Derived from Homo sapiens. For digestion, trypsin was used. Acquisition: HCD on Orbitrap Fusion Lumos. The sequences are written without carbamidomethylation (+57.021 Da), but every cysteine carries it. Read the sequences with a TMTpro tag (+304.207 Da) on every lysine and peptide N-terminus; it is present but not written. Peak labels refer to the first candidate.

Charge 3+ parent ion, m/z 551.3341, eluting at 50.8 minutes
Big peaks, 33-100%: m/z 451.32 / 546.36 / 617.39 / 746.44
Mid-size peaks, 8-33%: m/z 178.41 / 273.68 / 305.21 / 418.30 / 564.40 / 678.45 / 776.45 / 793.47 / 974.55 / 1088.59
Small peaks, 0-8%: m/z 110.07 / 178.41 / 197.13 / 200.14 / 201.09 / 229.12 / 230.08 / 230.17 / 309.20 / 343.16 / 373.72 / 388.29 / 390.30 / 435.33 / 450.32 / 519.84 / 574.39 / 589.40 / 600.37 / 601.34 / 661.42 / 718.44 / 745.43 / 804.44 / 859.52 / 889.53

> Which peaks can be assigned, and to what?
[(451.32, "y1 +K"), (564.40, "y2 +I"), (678.45, "y3 +N"), (793.47, "y4 +D"), (418.30, "b1 +L"), (546.36, "b2 +Q"), (617.39, "b3 +A"), (746.44, "b4 +E"), (859.52, "b5 +I"), (974.55, "b6 +D"), (1088.59, "b7 +N"), (661.42, "y3-NH3"), (776.45, "y4-NH3"), (889.53, "y5-NH3"), (600.37, "b3-NH3"), (390.30, "a1"), (589.40, "a3"), (718.44, "a4"), (201.09, "int(AE)"), (229.12, "int(ID)"), (230.08, "int(DN)"), (343.16, "int(IDN)"), (305.21, "tag ion")]

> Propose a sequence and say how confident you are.
#1 LQAEIDNIK, probability 99%

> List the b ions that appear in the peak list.
b1, b2, b3, b4, b5, b6 and b7.